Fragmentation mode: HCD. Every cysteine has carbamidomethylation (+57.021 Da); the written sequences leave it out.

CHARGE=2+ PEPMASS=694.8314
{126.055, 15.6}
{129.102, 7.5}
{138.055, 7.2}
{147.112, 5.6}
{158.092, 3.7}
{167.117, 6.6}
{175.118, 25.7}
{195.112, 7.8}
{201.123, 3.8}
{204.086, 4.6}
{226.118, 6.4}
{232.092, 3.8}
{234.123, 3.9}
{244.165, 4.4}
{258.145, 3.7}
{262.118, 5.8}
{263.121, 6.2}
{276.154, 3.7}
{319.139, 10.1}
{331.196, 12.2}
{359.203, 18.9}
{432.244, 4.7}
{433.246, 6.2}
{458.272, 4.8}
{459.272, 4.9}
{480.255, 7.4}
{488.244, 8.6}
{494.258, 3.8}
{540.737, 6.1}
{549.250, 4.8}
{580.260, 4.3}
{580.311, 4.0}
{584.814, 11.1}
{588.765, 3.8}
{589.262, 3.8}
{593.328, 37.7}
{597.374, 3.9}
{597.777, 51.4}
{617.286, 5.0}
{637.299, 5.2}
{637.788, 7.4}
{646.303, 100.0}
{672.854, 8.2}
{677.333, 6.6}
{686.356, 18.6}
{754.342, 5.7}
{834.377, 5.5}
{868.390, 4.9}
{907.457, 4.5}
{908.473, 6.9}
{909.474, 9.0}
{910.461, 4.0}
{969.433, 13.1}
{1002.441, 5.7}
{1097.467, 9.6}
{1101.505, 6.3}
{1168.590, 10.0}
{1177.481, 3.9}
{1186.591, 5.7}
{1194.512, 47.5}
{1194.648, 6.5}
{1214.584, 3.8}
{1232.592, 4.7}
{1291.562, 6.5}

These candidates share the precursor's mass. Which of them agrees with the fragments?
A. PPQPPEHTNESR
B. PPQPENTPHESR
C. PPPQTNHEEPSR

Candidate C. b and y ion matches: 5 for A, 5 for B and 11 for C.

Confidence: 0.99
Identified fragments: 158.092 [y1-17], 167.117 [a2], 175.118 [y1], 195.112 [b2], 226.118 [int PQ], 359.203 [y3], 488.244 [y4], 540.737 [y9-17^2+], 549.250 [y9^2+], 588.765 [y10-18^2+], 589.262 [y10-17^2+], 597.777 [y10^2+], 617.286 [y5], 637.299 [y11-18^2+], 637.788 [y11-17^2+], 646.303 [y11^2+], 754.342 [y6], 868.390 [y7], 969.433 [y8]